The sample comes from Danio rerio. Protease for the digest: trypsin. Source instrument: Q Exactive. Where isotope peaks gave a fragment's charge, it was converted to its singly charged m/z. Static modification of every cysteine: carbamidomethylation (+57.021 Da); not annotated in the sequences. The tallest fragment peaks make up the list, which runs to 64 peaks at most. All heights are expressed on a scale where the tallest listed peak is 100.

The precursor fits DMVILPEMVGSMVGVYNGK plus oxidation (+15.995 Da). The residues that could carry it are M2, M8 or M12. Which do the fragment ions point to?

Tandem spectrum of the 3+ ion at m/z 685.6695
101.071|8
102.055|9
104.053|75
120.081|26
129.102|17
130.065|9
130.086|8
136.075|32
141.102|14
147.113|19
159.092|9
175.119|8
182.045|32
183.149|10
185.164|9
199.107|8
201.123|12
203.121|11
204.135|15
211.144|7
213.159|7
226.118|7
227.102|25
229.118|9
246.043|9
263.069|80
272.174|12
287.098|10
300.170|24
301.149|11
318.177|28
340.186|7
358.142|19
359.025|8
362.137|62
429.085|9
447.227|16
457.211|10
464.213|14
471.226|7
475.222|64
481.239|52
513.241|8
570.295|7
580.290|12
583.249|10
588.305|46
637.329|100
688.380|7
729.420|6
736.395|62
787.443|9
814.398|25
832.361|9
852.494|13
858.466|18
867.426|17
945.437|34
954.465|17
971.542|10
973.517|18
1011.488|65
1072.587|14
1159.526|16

The fragment evidence, b2 at 263.069, b3 at 362.137 and b4 at 475.222, agrees with M2 but not with M8. b2 at 263.069, b4 at 475.222 and y10 at 1011.488 can be matched with the modification on M2, but not with it on M12. The modification is on M2: DM(ox)VILPEMVGSMVGVYNGK.

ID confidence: 99%
Interpreted peaks:
| m/z | ion |
|---|---|
| 102.055 | imm. E |
| 104.053 | imm. M |
| 129.102 | y1-H2O |
| 130.086 | y1-NH3 |
| 136.075 | imm. Y |
| 147.113 | y1 |
| 183.149 | int(LP-CO) |
| 185.164 | int(VI-CO) |
| 199.107 | int(PE-CO) |
| 204.135 | y2 |
| 211.144 | int(LP) |
| 213.159 | int(VI) |
| 227.102 | int(PE) |
| 263.069 | b2 |
| 301.149 | y3-NH3 |
| 318.177 | y3 |
| 340.186 | int(LPE) |
| 358.142 | int(PEM) |
| 362.137 | b3 |
| 447.227 | a4 |
| 457.211 | b4-H2O |
| 464.213 | y4-NH3 |
| 471.226 | int(LPEM) |
| 475.222 | b4 |
| 481.239 | y4 |
| 570.295 | b5-H2O |
| 588.305 | b5 |
| 637.329 | y6 |
| 736.395 | y7 |
| 814.398 | b7 |
| 867.426 | y8 |
| 945.437 | b8 |
| 954.465 | y9 |
| 1011.488 | y10 |